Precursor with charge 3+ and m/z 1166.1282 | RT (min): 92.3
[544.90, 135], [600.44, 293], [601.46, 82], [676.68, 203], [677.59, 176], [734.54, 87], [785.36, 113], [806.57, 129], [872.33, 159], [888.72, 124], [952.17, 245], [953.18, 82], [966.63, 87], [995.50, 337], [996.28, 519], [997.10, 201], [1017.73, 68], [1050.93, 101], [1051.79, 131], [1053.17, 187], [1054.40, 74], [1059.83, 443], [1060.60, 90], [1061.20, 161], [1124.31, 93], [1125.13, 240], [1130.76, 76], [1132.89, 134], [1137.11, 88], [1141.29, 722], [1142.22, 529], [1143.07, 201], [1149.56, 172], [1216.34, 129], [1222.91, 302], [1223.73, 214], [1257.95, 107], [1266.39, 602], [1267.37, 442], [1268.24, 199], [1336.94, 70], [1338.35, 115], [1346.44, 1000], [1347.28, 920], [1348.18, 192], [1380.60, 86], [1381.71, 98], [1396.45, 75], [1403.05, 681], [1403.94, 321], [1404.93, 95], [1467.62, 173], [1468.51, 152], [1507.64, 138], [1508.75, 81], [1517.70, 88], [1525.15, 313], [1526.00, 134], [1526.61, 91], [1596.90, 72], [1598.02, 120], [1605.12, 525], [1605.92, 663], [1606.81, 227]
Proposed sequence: C(+57.02)QC(+57.02)DELC(+57.02)SYYQSC(+57.02)C(+71.04)TDYTAEC(+57.02)KPQVTR, good
PTMs: carbamidomethylation on C1, carbamidomethylation on C3, carbamidomethylation on C7, carbamidomethylation on C13, propionamide on C14 and carbamidomethylation on C21
Molecular formula: C140H214N40O53S6
Mass error: +0.7 ppm
Cleavages seen: 16 of 26
Measured neutral mass: 3495.363 Da
Residues whose order the peaks leave open: C1-Q2, C3-E5, D16-T18, C21-K22, P23-R27
Ion assignments:
mz,ion
544.90,y9(2+)
600.44,y5
601.46,y5+i
734.54,y12(2+)
785.36,y13(2+)
872.33,y14(2+)
888.72,y7
952.17,y15(2+)
995.50,y16(2+)
1017.73,y8
1053.17,b8
1059.83,y17(2+)
1141.29,y18(2+)
1216.34,b9
1222.91,y19(2+)
1266.39,y20(2+)
1336.94,y21-H2O(2+)
1346.44,y21(2+)
1403.05,y22(2+)
1467.62,y12
1468.51,y12+i
1507.64,b11
1508.75,b11+i
1605.12,y25(2+)

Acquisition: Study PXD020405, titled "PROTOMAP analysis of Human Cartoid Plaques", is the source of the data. Sampled organism(s): Homo sapiens. The sample: material: carotid atherosclerotic plaque tissue; clinical group: carotid atherosclerosis; method: SDS-PAGE in-gel tryptic digest, label-free LC-MS/MS; fraction: gel band 9. The digestion used trypsin. MS/MS fragmentation: CID. Fragments were measured at unit resolution, so match them within 0.5 m/z.